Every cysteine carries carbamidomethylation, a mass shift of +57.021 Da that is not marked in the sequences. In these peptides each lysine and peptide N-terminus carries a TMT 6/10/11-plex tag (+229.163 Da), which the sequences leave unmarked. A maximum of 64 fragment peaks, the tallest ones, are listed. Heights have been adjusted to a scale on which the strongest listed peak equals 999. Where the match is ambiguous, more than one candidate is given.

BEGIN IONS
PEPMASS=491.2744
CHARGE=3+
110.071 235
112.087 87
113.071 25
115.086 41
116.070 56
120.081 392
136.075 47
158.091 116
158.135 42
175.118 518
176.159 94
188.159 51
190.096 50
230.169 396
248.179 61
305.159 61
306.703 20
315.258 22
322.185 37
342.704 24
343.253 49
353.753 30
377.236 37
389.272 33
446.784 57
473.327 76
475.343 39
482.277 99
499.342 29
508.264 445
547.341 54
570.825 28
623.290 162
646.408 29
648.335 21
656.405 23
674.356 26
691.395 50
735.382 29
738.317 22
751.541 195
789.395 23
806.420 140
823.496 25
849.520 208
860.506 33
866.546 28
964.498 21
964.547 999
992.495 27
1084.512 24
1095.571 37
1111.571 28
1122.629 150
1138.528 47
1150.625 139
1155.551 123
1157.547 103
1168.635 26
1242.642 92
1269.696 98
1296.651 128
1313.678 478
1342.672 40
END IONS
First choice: FKDDWFR
Estimated probability: 0.99
Calculated mass: 1470.8025 Da; Precursor error: -0.8 ppm; Explained intensity: 55%; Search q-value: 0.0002; Protein: Uncharacterized protein (NEMVEDRAFT_v1g239175, A7RLP7); Species: Nematostella vectensis; Order taken from the database: none
Peak identities:
m/z 175.118: y1+
m/z 322.185: y2+
m/z 508.264: y3+
m/z 623.290: y4+
m/z 738.317: y5+
m/z 1095.571: y6+
m/z 377.236: b1+
m/z 849.520: b3+
m/z 964.547: b4+
m/z 1150.625: b5+
m/z 158.091: y1-NH3+
m/z 305.159: y2-NH3+
m/z 1122.629: a5+
m/z 112.087: Imm-R-NH3
m/z 120.081: Imm-F
m/z 230.169: tag ion

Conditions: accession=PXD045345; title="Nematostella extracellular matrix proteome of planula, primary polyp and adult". Species: Nematostella vectensis. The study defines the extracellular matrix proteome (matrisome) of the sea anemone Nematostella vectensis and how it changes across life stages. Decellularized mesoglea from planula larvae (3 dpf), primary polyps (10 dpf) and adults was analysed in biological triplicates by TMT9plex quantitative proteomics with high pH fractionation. The proteins were cleaved with trypsin. Run on Q Exactive.